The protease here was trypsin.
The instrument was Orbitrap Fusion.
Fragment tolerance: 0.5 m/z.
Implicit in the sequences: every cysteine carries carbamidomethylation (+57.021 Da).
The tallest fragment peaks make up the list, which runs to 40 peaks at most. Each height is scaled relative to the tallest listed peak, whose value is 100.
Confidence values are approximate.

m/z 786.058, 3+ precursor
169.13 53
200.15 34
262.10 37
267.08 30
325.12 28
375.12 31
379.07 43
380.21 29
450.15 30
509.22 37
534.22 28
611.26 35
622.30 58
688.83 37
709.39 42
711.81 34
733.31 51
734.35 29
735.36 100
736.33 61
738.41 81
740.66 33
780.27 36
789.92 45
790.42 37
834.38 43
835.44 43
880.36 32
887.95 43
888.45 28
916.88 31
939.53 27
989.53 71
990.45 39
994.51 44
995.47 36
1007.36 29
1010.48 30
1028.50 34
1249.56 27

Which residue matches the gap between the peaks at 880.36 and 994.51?
The separation is 114.15, consistent with asparagine (N) at residue mass 114.04.

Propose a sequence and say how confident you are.
HEIELLVGDDQINFAQQCVK, confident, 99%

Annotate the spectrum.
{"b2": 267.08, "b4": 509.22, "y4": 534.22, "b5": 622.30, "y6": 733.31, "y6 13C": 734.35, "b6": 735.36, "b6 13C": 736.33, "prec-H2O+++": 780.27, "b7": 834.38, "y7": 880.36, "y8": 994.51, "y8 13C": 995.47, "b11": 1249.56}